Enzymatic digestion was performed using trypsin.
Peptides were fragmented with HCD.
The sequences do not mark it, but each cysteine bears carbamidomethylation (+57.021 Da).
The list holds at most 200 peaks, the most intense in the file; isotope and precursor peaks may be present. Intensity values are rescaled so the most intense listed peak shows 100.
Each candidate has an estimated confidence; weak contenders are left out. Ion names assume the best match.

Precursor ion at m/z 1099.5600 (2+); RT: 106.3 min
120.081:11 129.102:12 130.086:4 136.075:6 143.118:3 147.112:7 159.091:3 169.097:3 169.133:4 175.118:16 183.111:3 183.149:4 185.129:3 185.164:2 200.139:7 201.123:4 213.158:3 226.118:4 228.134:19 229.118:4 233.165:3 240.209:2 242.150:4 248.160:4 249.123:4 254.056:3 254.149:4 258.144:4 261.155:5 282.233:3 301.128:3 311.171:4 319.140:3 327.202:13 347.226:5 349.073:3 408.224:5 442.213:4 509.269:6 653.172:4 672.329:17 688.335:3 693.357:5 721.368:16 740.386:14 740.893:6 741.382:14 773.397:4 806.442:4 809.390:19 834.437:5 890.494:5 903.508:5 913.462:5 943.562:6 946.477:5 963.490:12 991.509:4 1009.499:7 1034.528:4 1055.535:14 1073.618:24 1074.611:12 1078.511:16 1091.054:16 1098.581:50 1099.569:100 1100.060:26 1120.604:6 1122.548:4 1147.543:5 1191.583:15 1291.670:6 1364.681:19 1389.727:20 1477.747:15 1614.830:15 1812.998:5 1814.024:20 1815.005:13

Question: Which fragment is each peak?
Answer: 147.112 y1, 261.155 y2, 408.224 y3, 509.269 y4, 672.329 y5, 809.390 y6, 1120.604 y9, 1364.681 y11, 1477.747 y12, 1614.830 y13, 228.134 b2, 327.202 b3, 721.368 b6, 834.437 b7, 963.490 b8, 1078.511 b9, 1191.583 b10, 1389.727 b12, 129.102 y1-H2O, 130.086 y1-NH3, 946.477 b8-NH3, 200.139 a2, 806.442 a7, 1091.054 precursor-NH3++, 185.164 int LV-CO, 201.123 int VE-CO, 213.158 int LV, 229.118 int VE, 249.123 int TF, 301.128 int HY, 120.081 F immonium, 136.075 Y immonium

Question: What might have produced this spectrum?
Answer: NLVEQHIQ(+0.98)DIVVHYTFNK
P(correct): 99%

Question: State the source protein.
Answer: Dolichyl-diphosphooligosaccharide--protein glycosyltransferase subunit 1 (RPN1, P04843), residues 415 to 432.